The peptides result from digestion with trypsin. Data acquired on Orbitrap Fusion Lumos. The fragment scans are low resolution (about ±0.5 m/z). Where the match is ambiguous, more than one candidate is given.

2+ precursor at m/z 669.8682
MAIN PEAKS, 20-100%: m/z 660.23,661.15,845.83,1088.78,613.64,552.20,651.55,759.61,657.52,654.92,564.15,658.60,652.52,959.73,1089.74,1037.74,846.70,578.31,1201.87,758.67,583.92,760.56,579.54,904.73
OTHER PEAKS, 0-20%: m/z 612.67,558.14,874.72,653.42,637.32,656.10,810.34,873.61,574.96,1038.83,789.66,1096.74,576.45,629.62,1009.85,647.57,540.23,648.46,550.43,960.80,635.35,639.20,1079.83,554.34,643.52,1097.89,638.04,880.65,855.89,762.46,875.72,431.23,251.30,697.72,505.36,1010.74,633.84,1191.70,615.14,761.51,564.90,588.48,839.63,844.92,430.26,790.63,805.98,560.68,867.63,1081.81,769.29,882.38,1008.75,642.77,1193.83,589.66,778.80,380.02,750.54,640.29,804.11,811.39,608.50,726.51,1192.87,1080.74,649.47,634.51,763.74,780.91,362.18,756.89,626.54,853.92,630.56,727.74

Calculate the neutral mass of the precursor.
1337.722 Da; that is (m/z − 1.00728) times 2.

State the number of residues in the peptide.
The peptide has 12 residues.

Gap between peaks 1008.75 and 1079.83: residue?
The distance between the peaks is 71.08, which fits the residue mass of alanine (A), 71.04.

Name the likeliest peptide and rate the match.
{"HLEGLTVEEAIK": "very high"}

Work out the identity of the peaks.
  789.66 y7
  959.73 y9
  1088.78 y10
  1201.87 y11
  251.30 b2
  550.43 b5
  651.55 b6
  750.54 b7
  1008.75 b9
  1079.83 b10
  790.63 y7 13C
  960.80 y9 13C
  1080.74 b10 13C
  1089.74 y10 13C